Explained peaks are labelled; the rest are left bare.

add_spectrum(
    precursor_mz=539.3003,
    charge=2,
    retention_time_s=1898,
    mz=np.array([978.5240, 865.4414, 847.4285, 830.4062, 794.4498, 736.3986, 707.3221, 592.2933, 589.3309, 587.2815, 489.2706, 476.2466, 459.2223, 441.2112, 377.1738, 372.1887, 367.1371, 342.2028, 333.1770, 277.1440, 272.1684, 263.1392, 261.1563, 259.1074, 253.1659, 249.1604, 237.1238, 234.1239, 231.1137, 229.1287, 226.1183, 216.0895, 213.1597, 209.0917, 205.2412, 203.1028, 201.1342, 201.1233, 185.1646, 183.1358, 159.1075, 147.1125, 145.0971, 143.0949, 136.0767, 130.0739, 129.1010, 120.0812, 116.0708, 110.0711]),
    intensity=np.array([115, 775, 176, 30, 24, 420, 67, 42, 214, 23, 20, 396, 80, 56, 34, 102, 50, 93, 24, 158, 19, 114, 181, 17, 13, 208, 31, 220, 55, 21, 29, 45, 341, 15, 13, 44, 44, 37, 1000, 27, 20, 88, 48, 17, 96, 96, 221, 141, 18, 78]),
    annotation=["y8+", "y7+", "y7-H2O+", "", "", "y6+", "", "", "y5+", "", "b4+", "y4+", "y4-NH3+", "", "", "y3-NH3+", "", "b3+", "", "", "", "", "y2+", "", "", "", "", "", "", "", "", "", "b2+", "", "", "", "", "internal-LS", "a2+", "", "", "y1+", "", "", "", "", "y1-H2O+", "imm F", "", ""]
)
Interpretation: VIEFLSQNK, probability 99%
Modifications: none
Formula: C49H80N12O15
Error: -0.5 ppm
Bonds covered: 7 of 8
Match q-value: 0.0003

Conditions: The digest was prepared with trypsin.